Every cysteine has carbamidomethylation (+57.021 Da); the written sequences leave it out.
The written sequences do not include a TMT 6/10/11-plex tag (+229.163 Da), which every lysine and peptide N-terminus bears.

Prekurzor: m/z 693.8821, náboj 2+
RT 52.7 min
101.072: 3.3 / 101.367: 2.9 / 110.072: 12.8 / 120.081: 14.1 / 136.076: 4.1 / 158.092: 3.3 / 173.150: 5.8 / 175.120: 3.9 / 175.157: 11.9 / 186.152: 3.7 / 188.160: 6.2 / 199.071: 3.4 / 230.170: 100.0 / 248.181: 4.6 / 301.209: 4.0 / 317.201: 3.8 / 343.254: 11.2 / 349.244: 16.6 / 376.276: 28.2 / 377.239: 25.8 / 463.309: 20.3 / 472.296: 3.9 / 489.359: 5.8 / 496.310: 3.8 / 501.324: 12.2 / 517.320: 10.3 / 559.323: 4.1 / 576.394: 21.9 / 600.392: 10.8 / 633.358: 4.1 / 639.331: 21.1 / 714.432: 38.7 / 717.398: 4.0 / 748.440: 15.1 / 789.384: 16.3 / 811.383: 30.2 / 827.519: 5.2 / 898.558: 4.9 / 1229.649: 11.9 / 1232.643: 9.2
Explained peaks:
y_1 +K: 376.276
y_2 +S: 463.309
y_3 +L: 576.394
y_5 +GD: 748.440
b_1 +F: 377.239
b_3 +FD: 639.331
b_5 +GD: 811.383
a_1: 349.244
a_2: 496.310
immonium F: 120.081
intact tag: 230.170
Candidates: {"FFDGDLSK": 0.98}
Calculated monoisotopic mass: 1385.7597 Da
Mass error: -7.2 ppm
Explained intensity: 57%
Cleavages seen: 5 of 7
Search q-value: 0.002
Precursor neutral mass: 1385.750 Da

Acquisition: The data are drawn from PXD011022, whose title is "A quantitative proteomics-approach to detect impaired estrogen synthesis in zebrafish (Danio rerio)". Sample species: Danio rerio. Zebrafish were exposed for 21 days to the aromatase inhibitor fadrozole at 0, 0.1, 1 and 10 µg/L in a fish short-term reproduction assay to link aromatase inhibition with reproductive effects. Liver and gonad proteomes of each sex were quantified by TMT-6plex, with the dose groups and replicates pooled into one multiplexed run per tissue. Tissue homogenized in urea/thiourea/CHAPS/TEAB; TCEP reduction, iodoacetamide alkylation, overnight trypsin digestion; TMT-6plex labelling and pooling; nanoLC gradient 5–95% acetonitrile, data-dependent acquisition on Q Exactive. Experimental condition: material: testis; time: 21 days exposure. Enzyme: trypsin. MS instrument: Q Exactive.